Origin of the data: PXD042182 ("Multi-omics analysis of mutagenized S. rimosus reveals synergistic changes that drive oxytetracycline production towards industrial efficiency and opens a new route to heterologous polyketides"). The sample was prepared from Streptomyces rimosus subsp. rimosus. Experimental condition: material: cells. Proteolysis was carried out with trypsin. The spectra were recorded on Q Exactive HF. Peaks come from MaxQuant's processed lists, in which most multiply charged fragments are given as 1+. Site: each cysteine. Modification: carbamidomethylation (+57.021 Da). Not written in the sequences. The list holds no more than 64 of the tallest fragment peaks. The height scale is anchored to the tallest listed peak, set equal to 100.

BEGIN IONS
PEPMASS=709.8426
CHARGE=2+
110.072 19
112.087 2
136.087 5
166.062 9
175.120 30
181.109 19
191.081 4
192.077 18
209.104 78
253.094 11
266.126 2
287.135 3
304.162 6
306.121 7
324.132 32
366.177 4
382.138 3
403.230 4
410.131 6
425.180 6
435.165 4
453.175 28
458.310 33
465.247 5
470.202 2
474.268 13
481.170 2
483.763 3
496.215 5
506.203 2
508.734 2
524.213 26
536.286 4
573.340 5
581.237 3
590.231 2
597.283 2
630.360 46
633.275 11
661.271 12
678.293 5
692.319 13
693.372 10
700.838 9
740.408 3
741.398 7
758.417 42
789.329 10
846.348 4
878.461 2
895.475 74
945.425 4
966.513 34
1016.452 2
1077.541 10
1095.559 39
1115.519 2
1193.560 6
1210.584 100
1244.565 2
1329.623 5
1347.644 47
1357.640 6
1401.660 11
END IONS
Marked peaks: 110.072 H immonium, 112.087 R-NH3 immonium, 175.120 y1, 181.109 a2, 209.104 b2, 253.094 int HD, 266.126 int HQ, 287.135 y2-NH3, 304.162 y2, 306.121 b3-H2O, 324.132 b3, 382.138 int HDE, 403.230 y3, 425.180 a4, 435.165 b4-H2O, 453.175 b4, 474.268 y4, 483.763 y9(2+), 496.215 a5, 506.203 b5-H2O, 508.734 b10(2+), 524.213 b5, 573.340 y5, 597.283 y11-NH3(2+), 630.360 y6, 633.275 a6, 661.271 b6, 700.838 precursor-H2O(2+), 740.408 y7-H2O, 741.398 y7-NH3, 758.417 y7, 789.329 b7, 846.348 b8, 895.475 y8, 945.425 b9, 966.513 y9, 1016.452 b10, 1077.541 y10-H2O, 1095.559 y10, 1115.519 b11, 1193.560 y11-NH3, 1210.584 y11, 1244.565 b12, 1329.623 y12-H2O, 1347.644 y12
Candidates, best first:
1) AHDEAHQGVAVER: firm, 99%
Modified residues: none | Calculated monoisotopic mass: 1417.6698 Da | Precursor error: +0.6 ppm | Bonds covered: 12 of 12 | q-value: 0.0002 | Protein match: 3-oxoacyl-[acyl-carrier-protein] reductase FabG (fabG14, A0ABY3ZB96) | Protein's organism: Streptomyces rimosus | Precursor neutral mass: 1417.671 Da